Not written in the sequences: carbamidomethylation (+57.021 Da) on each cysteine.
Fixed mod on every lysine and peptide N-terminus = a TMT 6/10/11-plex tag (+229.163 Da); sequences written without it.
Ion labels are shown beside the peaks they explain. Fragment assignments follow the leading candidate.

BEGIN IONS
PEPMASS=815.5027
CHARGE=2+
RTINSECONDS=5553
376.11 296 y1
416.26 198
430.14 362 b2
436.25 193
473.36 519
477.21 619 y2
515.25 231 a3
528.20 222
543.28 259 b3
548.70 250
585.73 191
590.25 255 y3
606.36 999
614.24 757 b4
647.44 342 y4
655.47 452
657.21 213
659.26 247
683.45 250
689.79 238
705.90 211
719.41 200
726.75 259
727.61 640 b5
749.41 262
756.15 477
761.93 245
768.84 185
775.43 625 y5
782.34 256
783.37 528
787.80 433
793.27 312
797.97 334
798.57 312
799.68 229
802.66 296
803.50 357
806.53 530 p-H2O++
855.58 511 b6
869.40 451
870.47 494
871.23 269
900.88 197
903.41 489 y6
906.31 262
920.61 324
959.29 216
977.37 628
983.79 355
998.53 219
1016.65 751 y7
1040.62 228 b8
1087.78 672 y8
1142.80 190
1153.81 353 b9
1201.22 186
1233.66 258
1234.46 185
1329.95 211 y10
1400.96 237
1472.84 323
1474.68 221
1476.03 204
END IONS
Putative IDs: {"AELAIQQGITK": 0.99}
Formula: C67[13C]8H130N16[15N]2O21; Theoretical neutral mass: 1628.9867 Da; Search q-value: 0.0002; Protein match: Dynein-1-alpha heavy chain (PAPYR_6141, A0ABQ8UIC2); Residues: 4165-4175; Protein's organism: Paratrimastix pyriformis; Observed mass: 1628.991 Da

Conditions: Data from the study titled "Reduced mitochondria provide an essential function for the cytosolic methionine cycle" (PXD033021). Taxon: Paratrimastix pyriformis. Sample details: material: cells; tmt channels: differential centrifugation subcellular fractions (LOPIT). Enzymatic digestion was performed using trypsin. How were the spectra acquired? On Orbitrap Fusion, using CID. Fragment tolerance: 0.5 m/z.